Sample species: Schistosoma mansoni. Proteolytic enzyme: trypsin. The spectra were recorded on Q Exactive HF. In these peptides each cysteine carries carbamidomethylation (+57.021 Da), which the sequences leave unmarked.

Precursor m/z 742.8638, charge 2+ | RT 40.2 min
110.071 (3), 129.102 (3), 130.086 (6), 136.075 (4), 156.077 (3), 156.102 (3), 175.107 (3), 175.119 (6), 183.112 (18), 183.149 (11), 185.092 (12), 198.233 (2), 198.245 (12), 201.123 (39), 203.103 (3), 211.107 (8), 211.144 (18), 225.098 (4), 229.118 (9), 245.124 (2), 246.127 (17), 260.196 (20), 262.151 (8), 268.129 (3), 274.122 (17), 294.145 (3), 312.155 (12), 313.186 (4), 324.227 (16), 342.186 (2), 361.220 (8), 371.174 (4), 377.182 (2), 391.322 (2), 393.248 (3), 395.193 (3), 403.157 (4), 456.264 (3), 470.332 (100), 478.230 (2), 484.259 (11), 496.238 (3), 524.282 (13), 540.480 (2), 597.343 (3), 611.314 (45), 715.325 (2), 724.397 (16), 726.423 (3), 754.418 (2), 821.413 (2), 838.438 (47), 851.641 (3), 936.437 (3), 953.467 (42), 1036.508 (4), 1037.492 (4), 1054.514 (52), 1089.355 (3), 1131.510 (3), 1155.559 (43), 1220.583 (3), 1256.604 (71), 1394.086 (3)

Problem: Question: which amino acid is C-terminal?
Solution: Arginine [R].

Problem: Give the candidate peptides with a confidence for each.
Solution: EVTTTDNLSYVSR (secure)

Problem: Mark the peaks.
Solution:
| m/z | ion |
|---|---|
| 136.075 | Y immonium |
| 175.107 | int. TT-CO |
| 175.119 | y1 |
| 185.092 | int. TT-H2O |
| 201.123 | a2 |
| 203.103 | int. TT |
| 211.107 | b2-H2O |
| 229.118 | b2 |
| 245.124 | y2-NH3 |
| 262.151 | y2 |
| 312.155 | b3-H2O |
| 361.220 | y3 |
| 478.230 | int. NLSY |
| 524.282 | y4 |
| 611.314 | y5 |
| 724.397 | y6 |
| 821.413 | y7-NH3 |
| 838.438 | y7 |
| 936.437 | y8-NH3 |
| 953.467 | y8 |
| 1036.508 | y9-H2O |
| 1037.492 | y9-NH3 |
| 1054.514 | y9 |
| 1155.559 | y10 |
| 1256.604 | y11 |

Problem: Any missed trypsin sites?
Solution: None present.

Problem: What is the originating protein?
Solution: Transport and Golgi organization protein 1 (A0A3Q0KDP6), residues 1053 to 1065.

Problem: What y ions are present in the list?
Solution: y1, y2, y3, y4, y5, y6, y7, y8, y9, y10 and y11.

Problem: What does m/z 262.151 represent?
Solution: At m/z 262.151 the ion is y2, which denotes the last 2 residues (SR), charge 1+.